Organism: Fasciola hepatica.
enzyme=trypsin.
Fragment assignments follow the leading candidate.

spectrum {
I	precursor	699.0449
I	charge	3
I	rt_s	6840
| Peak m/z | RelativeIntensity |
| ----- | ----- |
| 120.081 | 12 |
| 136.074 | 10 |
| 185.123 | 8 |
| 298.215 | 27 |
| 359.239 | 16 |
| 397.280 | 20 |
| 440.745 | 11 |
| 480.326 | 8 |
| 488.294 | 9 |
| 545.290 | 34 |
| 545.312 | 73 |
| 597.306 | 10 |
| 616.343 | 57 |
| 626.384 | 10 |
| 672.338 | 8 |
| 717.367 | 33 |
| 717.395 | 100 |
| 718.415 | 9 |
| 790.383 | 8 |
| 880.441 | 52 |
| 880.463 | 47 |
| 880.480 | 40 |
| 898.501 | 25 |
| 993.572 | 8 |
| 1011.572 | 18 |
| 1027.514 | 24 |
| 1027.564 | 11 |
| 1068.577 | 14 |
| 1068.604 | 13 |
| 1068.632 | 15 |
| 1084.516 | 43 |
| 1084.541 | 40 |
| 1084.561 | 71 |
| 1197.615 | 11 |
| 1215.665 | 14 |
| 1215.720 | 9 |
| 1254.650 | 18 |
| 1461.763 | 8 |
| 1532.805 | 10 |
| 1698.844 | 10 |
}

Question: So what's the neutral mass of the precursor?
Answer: In daltons, 2094.113, from (m/z − 1.00728) × 3.

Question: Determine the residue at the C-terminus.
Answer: Arginine, R.

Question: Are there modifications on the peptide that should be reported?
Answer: No reportable modification.

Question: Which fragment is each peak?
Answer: Imm-F (120.08) | Imm-Y (136.07) | b3 (298.22) | y3 (359.24) | b4 (397.28) | b5-H2O (480.33) | y5 (545.31) | y6 (616.34) | b7 (626.38) | y7 (717.40) | y16-H2O^2 (790.38) | y8 (880.46) | b10-H2O (880.48) | b10 (898.50) | b11-H2O (993.57) | b11 (1011.57) | y9 (1027.51) | b12 (1068.60) | y10 (1084.54) | y11 (1197.62) | b13 (1215.67) | y12 (1254.65) | b15-H2O (1461.76) | b16-H2O (1532.81) | y17 (1698.84)

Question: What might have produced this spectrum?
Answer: IAIVTGANTGIGFYTAGELAR
P(correct): 99%
Close rivals: none in contention